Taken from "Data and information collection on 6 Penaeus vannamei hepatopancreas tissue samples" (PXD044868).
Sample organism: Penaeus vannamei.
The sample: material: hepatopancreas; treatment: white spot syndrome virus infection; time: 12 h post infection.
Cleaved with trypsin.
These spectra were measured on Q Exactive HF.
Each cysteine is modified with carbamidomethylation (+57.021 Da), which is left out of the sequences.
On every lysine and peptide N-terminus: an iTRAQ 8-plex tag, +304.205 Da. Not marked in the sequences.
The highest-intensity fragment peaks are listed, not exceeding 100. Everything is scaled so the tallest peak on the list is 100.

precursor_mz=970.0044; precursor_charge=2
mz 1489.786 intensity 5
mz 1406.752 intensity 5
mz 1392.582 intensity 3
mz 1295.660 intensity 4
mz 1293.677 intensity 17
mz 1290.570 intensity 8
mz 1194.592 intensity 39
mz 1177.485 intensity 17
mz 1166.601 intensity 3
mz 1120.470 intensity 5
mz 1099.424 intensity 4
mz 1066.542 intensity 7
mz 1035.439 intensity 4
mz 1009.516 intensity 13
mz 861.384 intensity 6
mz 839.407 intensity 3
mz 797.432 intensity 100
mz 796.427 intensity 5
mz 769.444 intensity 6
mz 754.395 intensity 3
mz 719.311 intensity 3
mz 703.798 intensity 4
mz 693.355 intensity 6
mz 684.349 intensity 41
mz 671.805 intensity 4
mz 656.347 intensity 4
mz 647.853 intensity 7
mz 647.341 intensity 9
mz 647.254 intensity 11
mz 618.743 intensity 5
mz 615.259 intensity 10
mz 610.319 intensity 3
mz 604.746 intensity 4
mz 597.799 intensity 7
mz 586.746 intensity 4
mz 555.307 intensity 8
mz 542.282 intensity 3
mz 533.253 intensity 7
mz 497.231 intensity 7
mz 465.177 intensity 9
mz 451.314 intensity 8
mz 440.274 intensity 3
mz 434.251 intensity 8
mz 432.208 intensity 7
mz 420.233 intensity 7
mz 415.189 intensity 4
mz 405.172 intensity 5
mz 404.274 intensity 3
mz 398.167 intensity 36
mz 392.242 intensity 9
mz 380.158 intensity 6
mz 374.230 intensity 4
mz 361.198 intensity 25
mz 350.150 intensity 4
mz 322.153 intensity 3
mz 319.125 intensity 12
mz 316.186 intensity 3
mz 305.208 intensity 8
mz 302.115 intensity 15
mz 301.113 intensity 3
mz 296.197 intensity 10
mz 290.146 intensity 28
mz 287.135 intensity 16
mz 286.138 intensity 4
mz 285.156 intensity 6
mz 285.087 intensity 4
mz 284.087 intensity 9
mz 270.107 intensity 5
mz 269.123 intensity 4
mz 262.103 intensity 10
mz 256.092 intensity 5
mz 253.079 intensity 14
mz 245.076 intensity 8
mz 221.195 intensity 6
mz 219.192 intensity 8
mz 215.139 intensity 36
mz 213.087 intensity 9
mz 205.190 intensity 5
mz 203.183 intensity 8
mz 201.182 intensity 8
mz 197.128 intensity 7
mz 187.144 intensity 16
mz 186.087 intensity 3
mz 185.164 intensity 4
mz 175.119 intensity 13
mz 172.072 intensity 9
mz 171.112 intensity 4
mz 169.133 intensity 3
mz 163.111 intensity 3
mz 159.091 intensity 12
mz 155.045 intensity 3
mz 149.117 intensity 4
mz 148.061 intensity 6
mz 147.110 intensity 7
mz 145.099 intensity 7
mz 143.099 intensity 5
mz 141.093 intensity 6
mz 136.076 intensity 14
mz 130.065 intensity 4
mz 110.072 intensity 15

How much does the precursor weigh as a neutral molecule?
1937.994 Da, calculated as (m/z − 1.00728) × 2.

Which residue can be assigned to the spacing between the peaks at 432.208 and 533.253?
The difference is 101.045, which corresponds to threonine (T), residue mass 101.048.

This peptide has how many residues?
It has 15 residues.

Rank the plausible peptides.
  SYELPDGQVITIGNE, firm, 99%

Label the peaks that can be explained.
136.076	imm(Y)
148.061	y(1)+
245.076	y(2)-NH3+
262.103	y(2)+
270.107	internal-PDG
285.156	internal-GQV
301.113	y(3)-H2O+
319.125	y(3)+
392.242	b(1)+
398.167	internal-PDGQ
432.208	y(4)+
497.231	internal-PDGQV
533.253	y(5)+
555.307	b(2)+
610.319	internal-PDGQVI
656.347	a(3)+
684.349	b(3)+
769.444	a(4)+
797.432	b(4)+
1009.516	b(6)+
1066.542	b(7)+
1166.601	a(8)+
1194.592	b(8)+
1293.677	b(9)+
1406.752	b(10)+
1489.786	b(11)-H2O+

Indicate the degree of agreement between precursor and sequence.
The error is +2.8 ppm relative to the theoretical m/z of 970.0017.

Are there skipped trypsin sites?
Missed sites: 0.

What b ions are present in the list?
b1, b2, b3, b4, b6, b7, b8, b9 and b10.